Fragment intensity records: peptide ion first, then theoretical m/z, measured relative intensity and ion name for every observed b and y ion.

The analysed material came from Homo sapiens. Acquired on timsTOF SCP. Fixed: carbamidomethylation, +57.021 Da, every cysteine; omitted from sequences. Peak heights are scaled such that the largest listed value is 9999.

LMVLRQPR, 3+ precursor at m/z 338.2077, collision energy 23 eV
272.172 [3989] "y2"
344.200 [3940] "b3"
384.746 [4531] "y6^2"
400.230 [5073] "y3"
450.266 [9999] "y7^2"
556.331 [3742] "y4"
669.415 [4482] "y5"
768.484 [3645] "y6"

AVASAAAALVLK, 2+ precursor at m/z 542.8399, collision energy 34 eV
260.197 [5356] "y2"
359.265 [3332] "y3"
400.219 [6489] "b5"
472.349 [4284] "y4"
543.386 [6010] "y5"
614.424 [6249] "y6"
685.461 [9999] "y7"
756.498 [655] "y8"
843.530 [5000] "y9"
914.567 [7914] "y10"

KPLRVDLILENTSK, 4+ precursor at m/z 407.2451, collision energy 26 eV
335.193 [7568] "y3"
355.221 [1963] "b6^2"
578.278 [7382] "y5"
594.409 [8969] "b5"
709.436 [9999] "b6"
935.604 [2898] "b8"

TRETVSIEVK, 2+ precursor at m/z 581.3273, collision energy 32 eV
375.224 [5893] "y3"
387.199 [4030] "b3"
488.246 [9457] "b4"
575.340 [6664] "y5"
587.315 [5039] "b5"
674.347 [6435] "b6"
787.431 [9999] "b7"
904.499 [6044] "y8"
916.473 [5424] "b8"
1015.542 [3410] "b9"

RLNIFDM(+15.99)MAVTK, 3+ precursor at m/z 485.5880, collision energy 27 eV
384.235 [4414] "b3"
418.266 [5790] "y4"
479.722 [8691] "y8^2"
497.319 [6552] "b4"
549.307 [3103] "y5"
644.388 [4621] "b5"
696.342 [6894] "y6"
759.415 [3586] "b6"
811.369 [9999] "y7"

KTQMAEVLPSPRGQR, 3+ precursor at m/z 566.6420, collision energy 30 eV
358.208 [7309] "b3"
455.764 [5043] "y8^2"
569.820 [6552] "y10^2"
605.339 [7646] "y11^2"
670.859 [9999] "y12^2"
734.888 [5629] "y13^2"
785.412 [9662] "y14^2"
797.438 [4201] "y7"

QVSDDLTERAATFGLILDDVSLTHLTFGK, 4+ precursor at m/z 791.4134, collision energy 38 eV
351.203 [4714] "y3"
351.700 [466] "y6^2"
402.224 [7255] "y7^2"
452.250 [3471] "y4"
458.766 [6889] "y8^2"
502.282 [5800] "y9^2"
551.816 [7978] "y10^2"
565.334 [3213] "y5"
609.330 [6323] "y11^2"
666.843 [4870] "y12^2"
702.393 [2954] "y6"
723.385 [9999] "y13^2"
746.357 [5131] "b14^2"
779.927 [5541] "y14^2"
803.441 [3989] "y7"
864.980 [4040] "y16^2"
888.395 [2073] "b8"
916.525 [2641] "y8"
973.497 [5751] "b18^2"
989.038 [4819] "y18^2"
1003.557 [4299] "y9"
1217.652 [1348] "y11"
1332.679 [2746] "y12"
1445.763 [1191] "y13"

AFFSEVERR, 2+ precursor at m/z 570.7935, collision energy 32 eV
331.220 [8085] "y2"
453.213 [8085] "b4"
460.263 [7128] "y3"
559.331 [6957] "y4"
582.256 [7216] "b5"
688.374 [6957] "y5"
775.406 [3999] "y6"
810.367 [9999] "b7"
922.474 [7480] "y7"
966.468 [956] "b8"

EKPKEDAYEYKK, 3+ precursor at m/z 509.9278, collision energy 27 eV
364.185 [4458] "b6^2"
567.314 [9999] "y4"
635.819 [5986] "y10^2"
798.399 [6303] "b7"
801.414 [2929] "y6"
961.463 [4394] "b8"
1045.484 [637] "y8"

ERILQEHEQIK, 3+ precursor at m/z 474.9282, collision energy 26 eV
327.682 [7987] "y5^2"
388.255 [3825] "y3"
453.743 [6708] "b7^2"
512.319 [5703] "b4"
512.775 [9999] "y8^2"
517.298 [5771] "y4"
518.265 [6376] "b8^2"
582.294 [8188] "b9^2"
640.378 [4025] "b5"
654.357 [6108] "y5"
769.420 [4497] "b6"

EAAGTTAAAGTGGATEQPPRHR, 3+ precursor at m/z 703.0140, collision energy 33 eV
272.124 [4865] "b3"
329.146 [3181] "b4"
395.725 [5864] "y6^2"
430.193 [4023] "b5"
468.279 [3562] "y3"
531.241 [2644] "b6"
546.289 [4826] "y9^2"
602.278 [2834] "b7"
603.310 [3410] "y11^2"
653.834 [3640] "y12^2"
662.385 [1763] "y5"
673.315 [4177] "b8"
682.345 [3217] "y13^2"
717.863 [3027] "y14^2"
744.352 [920] "b9"
753.382 [9999] "y15^2"
788.901 [3945] "y16^2"
790.443 [3601] "y6"
839.424 [6244] "y17^2"
889.948 [3142] "y18^2"
918.459 [4904] "y19^2"
919.486 [2988] "y7"
953.978 [3679] "y20^2"